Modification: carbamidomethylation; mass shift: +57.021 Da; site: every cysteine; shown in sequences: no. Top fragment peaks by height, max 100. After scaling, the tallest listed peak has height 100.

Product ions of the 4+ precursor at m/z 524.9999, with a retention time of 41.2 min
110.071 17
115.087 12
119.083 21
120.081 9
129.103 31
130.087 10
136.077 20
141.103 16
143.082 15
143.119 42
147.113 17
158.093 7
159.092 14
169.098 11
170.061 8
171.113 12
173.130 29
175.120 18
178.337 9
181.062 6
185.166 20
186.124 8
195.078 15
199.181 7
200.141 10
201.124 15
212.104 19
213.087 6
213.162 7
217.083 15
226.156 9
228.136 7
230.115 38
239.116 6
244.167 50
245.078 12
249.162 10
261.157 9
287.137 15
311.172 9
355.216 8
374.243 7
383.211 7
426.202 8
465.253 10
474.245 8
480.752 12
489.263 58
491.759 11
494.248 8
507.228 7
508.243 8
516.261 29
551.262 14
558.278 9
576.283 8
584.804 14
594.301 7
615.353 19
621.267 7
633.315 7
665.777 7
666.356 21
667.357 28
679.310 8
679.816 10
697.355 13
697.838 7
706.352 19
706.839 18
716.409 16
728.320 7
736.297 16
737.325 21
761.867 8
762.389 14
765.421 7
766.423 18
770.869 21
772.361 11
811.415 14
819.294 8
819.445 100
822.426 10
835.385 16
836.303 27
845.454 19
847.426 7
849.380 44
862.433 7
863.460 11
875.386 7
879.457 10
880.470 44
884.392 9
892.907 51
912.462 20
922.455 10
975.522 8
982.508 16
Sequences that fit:
#1 AAGIDEQ(+0.98)ENWHEGKENIR [50%]
#2 AAGIDEQEN(+0.98)WHEGKENIR [50%]
The doubt is over which residue is modified.
Taxon: Homo sapiens
Peak assignments for the leading candidate:
ion	m/z
y14^2+	892.907
y12^2+	770.869
y11^2+	706.352
y7	845.454
y1	175.120
imm H	110.071
y6	716.409
y13^2+	835.385
y8	982.508
b2	143.082
imm W	159.092
y9^2+	584.804
a2	115.087
y8^2+	491.759
y14-NH3^2+	884.392
y9-NH3^2+	576.283
y12-H2O^2+	761.867
y11-NH3^2+	697.838
y1-NH3	158.093
y10-NH3^2+	633.315

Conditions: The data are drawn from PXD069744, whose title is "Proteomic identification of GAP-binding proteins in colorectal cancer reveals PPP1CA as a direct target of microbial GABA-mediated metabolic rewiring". The biological source of the sample is Homo sapiens. The digest was prepared with trypsin. Which instrument and fragmentation? Orbitrap Fusion Lumos and HCD.